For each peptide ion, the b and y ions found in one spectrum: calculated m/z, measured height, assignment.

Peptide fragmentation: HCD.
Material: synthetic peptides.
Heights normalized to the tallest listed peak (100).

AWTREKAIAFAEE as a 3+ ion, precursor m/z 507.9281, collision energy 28
148.060 100 y1
258.124 14 b2
277.103 7 y2
422.227 3 b7²⁺
478.769 5 b8²⁺
514.288 16 b9²⁺
515.273 4 b4
587.822 27 b10²⁺
623.341 26 b11²⁺
632.830 3 y11²⁺
644.315 3 b5
687.862 21 b12²⁺
772.410 3 b6
843.447 5 b7
956.531 5 b8
1027.568 4 b9

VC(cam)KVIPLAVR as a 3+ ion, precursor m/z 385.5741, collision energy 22
175.119 4 y1
260.106 7 b2
274.187 7 y2
278.184 100 y5²⁺
300.681 11 b5²⁺
334.726 2 y6²⁺
345.224 56 y3
349.207 12 b6²⁺
388.201 11 b3
405.749 3 b7²⁺
441.267 1 b8²⁺
448.308 6 y8²⁺
458.309 33 y4
487.270 21 b4
528.323 29 y9²⁺
555.361 90 y5
600.354 21 b5
697.407 3 b6
767.514 3 y7

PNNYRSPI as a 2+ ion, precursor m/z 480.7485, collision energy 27
132.102 5 y1
212.103 38 b2
229.155 17 y2
316.187 5 y3
323.159 3 b5²⁺
326.146 9 b3
366.675 3 b6²⁺
415.201 9 b7²⁺
635.351 19 y5
645.310 6 b5
732.342 13 b6
749.394 71 y6
829.395 5 b7
863.437 100 y7

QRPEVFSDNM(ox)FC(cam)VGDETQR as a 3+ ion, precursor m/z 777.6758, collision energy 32
175.119 17 y1
285.167 16 b2
303.178 4 y2
404.225 7 y3
480.233 4 b8²⁺
511.262 11 b4
533.268 24 y4
537.254 6 b9²⁺
610.331 18 b5
610.772 20 b10²⁺
648.295 7 y5
705.316 100 y6
757.399 15 b6
804.385 45 y7
959.458 19 b8
964.415 53 y8
1073.501 18 b9
1111.484 31 y9
1220.536 6 b10

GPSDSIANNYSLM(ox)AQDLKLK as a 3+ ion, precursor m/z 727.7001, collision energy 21
147.113 6 y1
155.081 25 b2
242.114 19 b3
260.197 5 y2
357.140 30 b4
388.292 3 y3
408.253 1 y7²⁺
444.173 14 b5
481.771 4 y8²⁺
501.376 5 y4
538.313 4 y9²⁺
557.257 22 b6
581.829 5 y10²⁺
616.403 4 y5
628.294 8 b7
663.360 5 y11²⁺
720.382 9 y12²⁺
742.337 3 b8
744.461 3 y6
777.403 29 y13²⁺
812.922 100 y14²⁺
815.499 6 y7
856.380 2 b9
869.464 28 y15²⁺
912.980 37 y16²⁺
962.534 7 y8
970.493 24 y17²⁺
1014.009 42 y18²⁺
1017.994 2 b19²⁺
1019.443 2 b10
1075.618 4 y9
1106.475 2 b11
1162.650 4 y10

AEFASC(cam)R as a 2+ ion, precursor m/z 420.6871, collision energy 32
175.119 16 y1
201.087 35 b2
247.113 2 y4²⁺
335.150 6 y2
348.155 4 b3
422.182 48 y3
493.219 68 y4
640.287 100 y5
769.330 2 y6

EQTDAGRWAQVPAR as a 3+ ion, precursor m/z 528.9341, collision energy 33
172.108 6 y3²⁺
175.119 13 y1
246.156 2 y2
258.108 5 b2
343.209 36 y3
442.277 14 y4
492.280 3 y8²⁺
520.791 42 y9²⁺
556.310 84 y10²⁺
570.336 15 y5
613.823 53 y11²⁺
641.373 7 y6
664.347 100 y12²⁺
728.376 3 y13²⁺
827.452 5 y7

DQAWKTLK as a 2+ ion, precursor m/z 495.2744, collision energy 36
147.113 46 y1
244.093 100 b2
260.197 17 y2
315.130 23 b3
338.213 3 y5²⁺
361.245 52 y3
373.732 4 y6²⁺
437.761 2 y7²⁺
489.340 33 y4
501.209 3 b4
675.419 30 y5
730.352 8 b6
746.456 57 y6
874.515 1 y7

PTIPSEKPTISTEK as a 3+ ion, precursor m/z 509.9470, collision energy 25
147.113 5 y1
199.108 23 b2
312.192 11 b3
377.203 2 y3
388.213 24 y7²⁺
452.261 3 y8²⁺
464.235 3 y4
496.277 1 b5
560.298 4 y10²⁺
577.319 2 y5
608.825 100 y11²⁺
625.319 5 b6
665.367 23 y12²⁺
678.367 2 y6
715.891 13 y13²⁺
753.414 2 b7
775.420 18 y7
1216.642 1 y11

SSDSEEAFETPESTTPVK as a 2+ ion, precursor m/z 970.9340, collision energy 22
147.113 4 y1
290.098 3 b3
343.234 26 y3
377.130 6 b4
444.282 10 y4
506.173 12 b5
545.329 3 y5
632.361 9 y6
635.216 22 b6
706.253 38 b7
761.404 2 y7
782.872 2 y14²⁺
826.388 4 y15²⁺
853.321 30 b8
858.457 100 y8
883.902 2 y16²⁺
959.504 84 y9
982.364 34 b9
1083.411 35 b10
1088.547 77 y10
1235.615 87 y11
1306.652 51 y12
1309.507 3 b12
1396.539 1 b13
1435.695 29 y13
1497.586 2 b14
1564.738 5 y14
1598.634 7 b15
1651.770 2 y15
1794.755 3 b17

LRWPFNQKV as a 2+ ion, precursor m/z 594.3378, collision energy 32
118.086 5 y1
246.181 42 y2
270.192 49 b2
374.240 3 y3
407.722 13 b6²⁺
456.272 37 b3
471.751 4 b7²⁺
488.283 5 y4
700.393 66 b5
732.404 13 y6
814.436 100 b6
918.483 9 y7
942.494 99 b7
1070.589 7 b8

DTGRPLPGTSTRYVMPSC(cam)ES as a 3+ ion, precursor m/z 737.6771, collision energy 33
106.050 7 y1
217.082 23 b2
235.092 2 y2
395.123 8 y3
430.204 4 b4
482.155 1 y4
579.208 21 y5
620.326 8 b12²⁺
640.341 4 b6
701.857 11 b13²⁺
710.248 4 y6
737.394 83 b7
751.392 36 b14²⁺
794.416 3 b8
816.912 100 b15²⁺
865.438 2 b16²⁺
895.463 9 b9
908.954 20 b17²⁺
988.969 9 b18²⁺
1053.491 2 b19²⁺

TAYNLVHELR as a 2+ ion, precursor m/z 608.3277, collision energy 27
173.092 27 b2
175.119 11 y1
288.203 24 y2
336.155 11 b3
383.732 4 y6²⁺
417.246 19 y3
440.754 17 y7²⁺
450.198 13 b4
522.285 100 y8²⁺
554.305 74 y4
557.804 23 y9²⁺
563.282 32 b5
653.373 69 y5
662.351 6 b6
766.457 32 y6
880.500 45 y7
928.452 10 b8
1041.536 4 b9
1043.563 32 y8
1114.600 2 y9

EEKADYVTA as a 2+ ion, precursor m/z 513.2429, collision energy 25
191.103 100 y2
259.092 1 b2
290.171 2 y3
368.661 1 b6²⁺
387.187 1 b3
418.195 6 b7²⁺
458.225 1 b4
468.719 12 b8²⁺
573.251 4 b5
736.315 16 b6
767.393 2 y7
835.383 47 b7
936.431 4 b8